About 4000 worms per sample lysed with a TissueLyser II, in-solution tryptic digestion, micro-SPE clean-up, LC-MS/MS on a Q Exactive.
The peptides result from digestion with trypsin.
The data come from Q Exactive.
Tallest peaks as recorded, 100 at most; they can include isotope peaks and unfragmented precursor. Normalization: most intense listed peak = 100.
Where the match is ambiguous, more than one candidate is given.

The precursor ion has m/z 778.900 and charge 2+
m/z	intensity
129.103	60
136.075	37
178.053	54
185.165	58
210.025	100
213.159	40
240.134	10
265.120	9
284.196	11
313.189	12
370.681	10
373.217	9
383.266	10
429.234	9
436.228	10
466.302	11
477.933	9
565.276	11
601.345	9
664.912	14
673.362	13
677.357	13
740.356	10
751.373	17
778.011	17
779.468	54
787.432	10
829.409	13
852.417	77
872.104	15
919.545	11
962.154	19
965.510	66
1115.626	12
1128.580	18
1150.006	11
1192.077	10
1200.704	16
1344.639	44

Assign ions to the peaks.
| m/z | ion |
|---|---|
| 136.075 | Imm-Y |
| 185.165 | a2 |
| 213.159 | b2 |
| 265.120 | int. TY |
| 429.234 | b4 |
| 436.228 | y3 |
| 565.276 | y4 |
| 751.373 | y6 |
| 852.417 | y7 |
| 965.510 | y8 |
| 1128.580 | y9 |
| 1344.639 | y11 |

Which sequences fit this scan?
LVDTYLTSVEFNR (99%)